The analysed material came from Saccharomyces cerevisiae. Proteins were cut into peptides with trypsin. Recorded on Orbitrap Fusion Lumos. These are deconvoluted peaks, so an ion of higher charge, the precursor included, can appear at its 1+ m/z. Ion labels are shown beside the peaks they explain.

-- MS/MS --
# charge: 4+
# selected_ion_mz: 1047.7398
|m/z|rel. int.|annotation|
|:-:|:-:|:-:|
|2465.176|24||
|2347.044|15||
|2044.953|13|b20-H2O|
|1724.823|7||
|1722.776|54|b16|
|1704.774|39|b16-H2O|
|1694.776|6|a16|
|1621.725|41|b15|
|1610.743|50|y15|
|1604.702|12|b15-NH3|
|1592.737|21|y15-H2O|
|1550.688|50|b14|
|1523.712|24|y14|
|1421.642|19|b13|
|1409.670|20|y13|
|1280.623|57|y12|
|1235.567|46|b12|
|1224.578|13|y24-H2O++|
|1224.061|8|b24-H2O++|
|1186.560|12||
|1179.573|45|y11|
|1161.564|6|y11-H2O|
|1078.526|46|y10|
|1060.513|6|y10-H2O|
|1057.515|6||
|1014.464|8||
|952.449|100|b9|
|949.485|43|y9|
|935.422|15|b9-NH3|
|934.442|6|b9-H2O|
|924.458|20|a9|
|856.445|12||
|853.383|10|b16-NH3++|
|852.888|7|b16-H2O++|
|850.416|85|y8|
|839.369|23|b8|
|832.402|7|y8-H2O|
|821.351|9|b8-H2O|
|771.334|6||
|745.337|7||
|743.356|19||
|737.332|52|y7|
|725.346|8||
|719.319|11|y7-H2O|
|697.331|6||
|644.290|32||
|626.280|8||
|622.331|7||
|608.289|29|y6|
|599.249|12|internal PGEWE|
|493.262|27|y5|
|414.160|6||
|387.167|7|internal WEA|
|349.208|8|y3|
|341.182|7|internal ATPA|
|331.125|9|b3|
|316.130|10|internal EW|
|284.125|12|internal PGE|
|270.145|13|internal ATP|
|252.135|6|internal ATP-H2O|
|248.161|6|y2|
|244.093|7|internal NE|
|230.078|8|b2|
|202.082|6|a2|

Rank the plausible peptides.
{"DNTGNLSHIPGEWEATPATASTDVLSNETTEVIEDGSTTK": "firm, 99%"}